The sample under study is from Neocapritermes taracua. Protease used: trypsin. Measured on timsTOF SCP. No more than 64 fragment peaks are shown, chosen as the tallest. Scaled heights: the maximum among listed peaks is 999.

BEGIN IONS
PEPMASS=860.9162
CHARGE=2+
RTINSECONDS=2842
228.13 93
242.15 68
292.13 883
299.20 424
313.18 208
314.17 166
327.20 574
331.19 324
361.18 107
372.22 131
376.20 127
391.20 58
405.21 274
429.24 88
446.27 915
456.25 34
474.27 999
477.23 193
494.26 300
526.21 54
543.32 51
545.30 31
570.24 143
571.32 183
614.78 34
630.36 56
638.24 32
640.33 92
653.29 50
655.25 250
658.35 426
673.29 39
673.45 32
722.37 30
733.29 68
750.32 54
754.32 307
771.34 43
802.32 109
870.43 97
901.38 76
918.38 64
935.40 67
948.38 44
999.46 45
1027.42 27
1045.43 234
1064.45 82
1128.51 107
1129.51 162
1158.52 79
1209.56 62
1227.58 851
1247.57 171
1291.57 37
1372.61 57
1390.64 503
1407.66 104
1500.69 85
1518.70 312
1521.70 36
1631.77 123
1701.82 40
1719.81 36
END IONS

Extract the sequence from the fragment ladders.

The precursor is at m/z 860.9162, its charge is 2+, and its neutral mass is 1719.818 Da.

For the y series, read from the C-terminus and start from water plus a proton (19.018):
y ion 331.19: +312.17 = an unread stretch
y ion 494.26: +163.07 = Y
y ion 722.37: +228.11 = possibly D + L/I, or E + V, or M + P (order not shown)
y ion 1247.57: +525.20 = an unread stretch
Beyond the last y ion, up to the whole peptide (MH+): 473.26 = an unread stretch

b series, read from the N-terminus, starting from a proton (1.007):
b ion 228.13: +227.12 = possibly A + R, or L/I + N, or Q + V (order not shown)
b ion 327.20: +99.07 = V
b ion 474.27: +147.07 = F
b ion 571.32: +97.05 = P
b ion 658.35: +87.03 = S
b ion 870.43: +212.08 = possibly D + P (order not shown)
b ion 999.46: +129.03 = E
b ion 1128.51: +129.05 = E
b ion 1227.58: +99.07 = V
b ion 1390.64: +163.06 = Y
b ion 1518.70: +128.06 = Q
b ion 1631.77: +113.07 = L/I
From: last b ion; to: whole peptide (MH+ - H2O); difference: 71.04 = A

From these steps alone: (227.12 Da)VFPS(212.08 Da)EEVYQLA. Read L as L or I.

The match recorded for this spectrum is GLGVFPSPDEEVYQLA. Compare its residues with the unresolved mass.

GLG accounts for the 227.12 gap (calc. 227.127).
PD accounts for the 212.08 gap (calc. 212.080).
Calculated mass 1719.836 Da; observed 1719.818 Da.

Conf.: 99%
Peaks accounted for: 331.19: y3, 494.26: y4, 722.37: y6, 1247.57: y11, 228.13: b3, 327.20: b4, 474.27: b5, 571.32: b6, 658.35: b7, 870.43: b9, 999.46: b10, 1128.51: b11, 1227.58: b12, 1390.64: b13, 1518.70: b14, 1631.77: b15, 313.18: y3-H2O, 314.17: y3-NH3, 477.23: y4-NH3, 456.25: b5-H2O, 640.33: b7-H2O, 1209.56: b12-H2O, 1372.61: b13-H2O, 1500.69: b14-H2O, 299.20: a4, 446.27: a5, 543.32: a6, 242.15: int. QL, 292.13: int. YQ, 391.20: int. VYQ, 405.21: int. YQL, 655.25: int. PSPDEE, 733.29: int. PDEEVY